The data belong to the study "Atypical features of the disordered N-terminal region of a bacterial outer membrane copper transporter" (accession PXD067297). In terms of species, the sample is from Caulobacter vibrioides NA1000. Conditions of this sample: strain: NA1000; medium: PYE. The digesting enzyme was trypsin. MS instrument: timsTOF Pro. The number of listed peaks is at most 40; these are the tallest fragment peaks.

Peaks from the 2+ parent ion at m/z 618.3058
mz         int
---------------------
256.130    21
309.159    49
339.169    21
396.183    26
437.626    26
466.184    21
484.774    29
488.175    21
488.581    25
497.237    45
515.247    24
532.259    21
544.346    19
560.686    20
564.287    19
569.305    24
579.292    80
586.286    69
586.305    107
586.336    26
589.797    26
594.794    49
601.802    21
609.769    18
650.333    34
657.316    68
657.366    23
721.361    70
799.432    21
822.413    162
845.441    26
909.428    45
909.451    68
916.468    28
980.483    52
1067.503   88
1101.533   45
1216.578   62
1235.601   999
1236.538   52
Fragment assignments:
256.130 b3
309.159 b4-H2O
396.183 b5-H2O
497.237 b6-H2O
515.247 b6
579.292 y5
586.286 b7
586.305 prec-CH4SO++
650.333 y6
657.316 b8
657.366 y7-CH4SO
721.361 y7
822.413 y8
909.451 y9
980.483 y10
1067.503 y11
1235.601 prec
Peptide call: PASASTAAGLM(ox)SR (prob. 99%)
Modifications: oxidation on M11 | Mass error: -0.4 ppm | Matched intensity: 75% | Bonds covered: 7 of 12 | Observed mass: 1234.597 Da